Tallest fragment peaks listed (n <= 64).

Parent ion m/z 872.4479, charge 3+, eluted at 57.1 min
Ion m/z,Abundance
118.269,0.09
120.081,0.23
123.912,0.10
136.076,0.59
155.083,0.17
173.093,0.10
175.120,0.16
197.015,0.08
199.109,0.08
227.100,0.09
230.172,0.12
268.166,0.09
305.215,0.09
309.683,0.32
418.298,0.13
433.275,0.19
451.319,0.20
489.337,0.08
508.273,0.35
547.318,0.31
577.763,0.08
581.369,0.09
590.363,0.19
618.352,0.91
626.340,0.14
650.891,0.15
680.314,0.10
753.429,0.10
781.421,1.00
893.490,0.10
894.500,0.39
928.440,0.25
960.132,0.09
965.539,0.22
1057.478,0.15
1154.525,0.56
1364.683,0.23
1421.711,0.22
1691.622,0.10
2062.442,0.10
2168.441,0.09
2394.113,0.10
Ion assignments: 175.120 y1 +R, 508.273 y3 +FW, 680.314 y5 +GD, 928.440 y7 +TF, 1057.478 y8 +E, 1154.525 y9 +P, 577.763 y9++, 1364.683 y11 +PL, 1421.711 y12 +G, 433.275 b1 +(+304.21)-Q, 547.318 b2 +N, 618.352 b3 +A, 781.421 b4 +Y, 894.500 b5 +I, 965.539 b6 +A, 590.363 a3, 753.429 a4, 155.083 internal-GP, 173.093 internal-AT, 268.166 internal-GPL, 120.081 immonium F, 136.076 immonium Y, 305.215 whole tag
Candidate: (+304.21)-QNAYIATQGPLPETFGDFWR
Certainty: very high
Modifications: a TMTpro tag on the N-terminus
Elemental formula: C115[13C]7H176N28[15N]2O34
Precursor mass error: +3.0 ppm
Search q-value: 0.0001

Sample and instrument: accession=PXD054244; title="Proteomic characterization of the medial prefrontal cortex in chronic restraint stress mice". The specimen is from Mus musculus. Recorded for this sample: material: medial prefrontal cortex. The protease used was trypsin. Spectrometer: Orbitrap Fusion Lumos.